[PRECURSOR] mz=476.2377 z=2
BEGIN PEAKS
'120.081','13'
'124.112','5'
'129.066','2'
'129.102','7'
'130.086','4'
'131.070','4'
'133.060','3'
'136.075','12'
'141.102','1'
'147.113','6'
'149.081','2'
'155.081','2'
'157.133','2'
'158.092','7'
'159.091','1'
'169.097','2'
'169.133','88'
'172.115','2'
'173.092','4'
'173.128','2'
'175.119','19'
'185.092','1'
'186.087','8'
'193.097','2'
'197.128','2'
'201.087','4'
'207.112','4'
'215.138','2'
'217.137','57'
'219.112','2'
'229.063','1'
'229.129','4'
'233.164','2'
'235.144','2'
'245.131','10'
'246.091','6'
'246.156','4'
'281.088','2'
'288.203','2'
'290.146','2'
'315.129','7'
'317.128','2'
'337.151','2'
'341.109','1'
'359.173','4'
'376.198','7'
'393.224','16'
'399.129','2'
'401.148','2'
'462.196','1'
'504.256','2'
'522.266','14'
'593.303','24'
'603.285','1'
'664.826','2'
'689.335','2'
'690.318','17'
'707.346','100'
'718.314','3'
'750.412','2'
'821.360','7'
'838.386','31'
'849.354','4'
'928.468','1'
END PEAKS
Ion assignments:
y1	175.12
y2	246.16
y3	393.22
y4	522.27
y5	593.30
y6	707.35
y7	838.39
b2	245.13
b3	359.17
y1-17	158.09
y2-17	229.13
y3-17	376.20
y4-18	504.26
y6-18	689.34
y6-17	690.32
y7-17	821.36
a2	217.14
internal AE-28	173.09
internal NA	186.09
internal AE	201.09
internal FA	219.11
internal MN	246.09
internal NAE	315.13
internal MNA	317.13
internal NAEF	462.20
immonium F	120.08
Candidates, best first:
* LMNAEFAR, probability 99%
Modified residues: none
Intensity explained: 67%
Bonds covered: 7 of 7
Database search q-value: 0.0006
Observed mass: 950.461 Da
Residues whose order the peaks leave open: none

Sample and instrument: This sample is of Marchantia polymorpha origin. The protease used was trypsin. Setup: Orbitrap Exploris 480, HCD.